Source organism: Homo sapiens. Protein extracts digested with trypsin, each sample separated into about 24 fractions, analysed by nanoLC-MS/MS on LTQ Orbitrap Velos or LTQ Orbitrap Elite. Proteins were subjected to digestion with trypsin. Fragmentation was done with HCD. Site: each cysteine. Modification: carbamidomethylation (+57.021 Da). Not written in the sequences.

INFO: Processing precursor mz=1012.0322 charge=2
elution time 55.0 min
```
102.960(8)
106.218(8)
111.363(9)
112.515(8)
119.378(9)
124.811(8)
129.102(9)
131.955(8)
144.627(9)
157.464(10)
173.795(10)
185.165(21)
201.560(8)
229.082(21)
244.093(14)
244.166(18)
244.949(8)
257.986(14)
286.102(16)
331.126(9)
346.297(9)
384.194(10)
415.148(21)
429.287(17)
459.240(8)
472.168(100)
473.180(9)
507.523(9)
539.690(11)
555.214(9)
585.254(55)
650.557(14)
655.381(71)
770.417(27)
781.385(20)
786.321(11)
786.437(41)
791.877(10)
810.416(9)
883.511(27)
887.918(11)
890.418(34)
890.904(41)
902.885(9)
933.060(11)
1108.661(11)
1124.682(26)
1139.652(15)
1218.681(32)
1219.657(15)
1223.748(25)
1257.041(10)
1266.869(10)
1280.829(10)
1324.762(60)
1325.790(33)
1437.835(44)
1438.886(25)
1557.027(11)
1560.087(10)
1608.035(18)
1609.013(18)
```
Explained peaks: 244.166: y2 +PK | 429.287: y4 +GK | 655.381: y6 +PE | 770.417: y7 +D | 883.511: y8 +L | 1324.762: y12 | 1437.835: y13 +L | 129.102: y1-H2O
Best candidate: [Carbamyl]-DAGEGLLTVQILDPEGKPK (0.90)
PTMs: carbamylation on the N-terminus; Theoretical neutral mass: 2022.0633 Da; Matched intensity: 23%; Bond coverage: 7 of 18; Protein match: Filamin-C (FLNC, Q14315); Residues whose order the peaks leave open: D1-L6, T8-I11, P14-E15, G16-K17, P18-K19